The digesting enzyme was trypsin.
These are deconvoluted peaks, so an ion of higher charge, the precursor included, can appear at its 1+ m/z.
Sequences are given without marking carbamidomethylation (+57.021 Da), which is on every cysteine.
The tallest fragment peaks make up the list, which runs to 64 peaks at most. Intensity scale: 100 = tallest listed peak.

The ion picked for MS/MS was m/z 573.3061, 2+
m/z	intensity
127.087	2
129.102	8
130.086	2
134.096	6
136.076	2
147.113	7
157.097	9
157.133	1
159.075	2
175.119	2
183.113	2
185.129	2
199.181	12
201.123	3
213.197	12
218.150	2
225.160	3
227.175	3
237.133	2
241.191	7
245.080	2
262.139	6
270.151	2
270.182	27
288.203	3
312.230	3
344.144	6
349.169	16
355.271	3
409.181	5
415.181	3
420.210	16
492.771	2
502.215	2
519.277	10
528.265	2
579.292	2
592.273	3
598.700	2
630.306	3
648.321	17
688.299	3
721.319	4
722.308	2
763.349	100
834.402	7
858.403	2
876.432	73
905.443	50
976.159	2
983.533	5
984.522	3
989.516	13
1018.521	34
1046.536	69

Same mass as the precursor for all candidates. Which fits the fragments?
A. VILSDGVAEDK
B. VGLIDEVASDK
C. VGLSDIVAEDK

Option B, VGLIDEVASDK. Counting the matched b and y ions gives 3 for A, 12 for B and 7 for C.

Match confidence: 0.99
Peak identities: {"129.102": "a_2", "130.086": "y_1-17", "147.113": "y_1", "157.097": "b_2", "159.075": "int. AS", "199.181": "int. LI-28", "227.175": "int. LI", "262.139": "y_2", "270.182": "b_3", "344.144": "int. DEV", "349.169": "y_3", "415.181": "int. DEVA", "420.210": "y_4", "519.277": "y_5", "630.306": "y_6-18", "648.321": "y_6", "763.349": "y_7", "876.432": "y_8", "989.516": "y_9", "1046.536": "y_10"}